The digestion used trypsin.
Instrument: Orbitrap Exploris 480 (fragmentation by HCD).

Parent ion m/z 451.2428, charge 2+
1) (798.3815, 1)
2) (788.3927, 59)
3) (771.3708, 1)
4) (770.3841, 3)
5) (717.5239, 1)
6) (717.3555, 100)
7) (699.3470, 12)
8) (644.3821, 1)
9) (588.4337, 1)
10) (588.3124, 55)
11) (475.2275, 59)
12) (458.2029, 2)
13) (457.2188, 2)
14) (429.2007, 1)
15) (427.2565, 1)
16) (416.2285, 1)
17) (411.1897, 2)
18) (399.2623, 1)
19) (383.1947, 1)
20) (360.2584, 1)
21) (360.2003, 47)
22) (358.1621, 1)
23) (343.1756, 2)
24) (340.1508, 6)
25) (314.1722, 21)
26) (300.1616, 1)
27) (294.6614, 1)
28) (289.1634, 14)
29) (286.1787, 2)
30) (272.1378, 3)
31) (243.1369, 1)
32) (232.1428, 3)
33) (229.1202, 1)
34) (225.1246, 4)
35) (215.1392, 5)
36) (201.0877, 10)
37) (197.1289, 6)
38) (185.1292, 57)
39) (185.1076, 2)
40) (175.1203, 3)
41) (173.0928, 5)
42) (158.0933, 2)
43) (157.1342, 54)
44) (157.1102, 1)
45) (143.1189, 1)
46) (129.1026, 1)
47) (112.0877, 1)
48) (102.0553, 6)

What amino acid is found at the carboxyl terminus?
That is arginine (R).

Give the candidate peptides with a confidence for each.
1. LAELDAGGR | 0.99

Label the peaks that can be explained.
imm E (102.0553), imm R-NH3 (112.0877), y1-H2O (157.1102), a2 (157.1342), y1-NH3 (158.0933), int. AE-CO (173.0928), y1 (175.1203), b2 (185.1292), int. AE (201.0877), int. EL-CO (215.1392), int. EL-H2O (225.1246), int. LD (229.1202), y2 (232.1428), int. EL (243.1369), y3-NH3 (272.1378), a3 (286.1787), y3 (289.1634), y6 2+ (294.6614), b3 (314.1722), int. ELD-H2O (340.1508), y4-NH3 (343.1756), int. ELD (358.1621), y4 (360.2003), a4 (399.2623), b4 (427.2565), int. AELD (429.2007), y5-H2O (457.2188), y5-NH3 (458.2029), y5 (475.2275), y6 (588.3124), y7-H2O (699.3470), y7 (717.3555), y8-H2O (770.3841), y8-NH3 (771.3708), y8 (788.3927)

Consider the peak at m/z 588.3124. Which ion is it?
The ion y6 accounts for m/z 588.3124: the last 6 residues (LDAGGR), charge 1+.

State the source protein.
DUF1638 domain-containing protein (SAMN02745219_01781, A0A1M6GPN2, Desulfofundulus thermosubterraneus), residues 94 to 102.

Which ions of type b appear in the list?
b2, b3 and b4.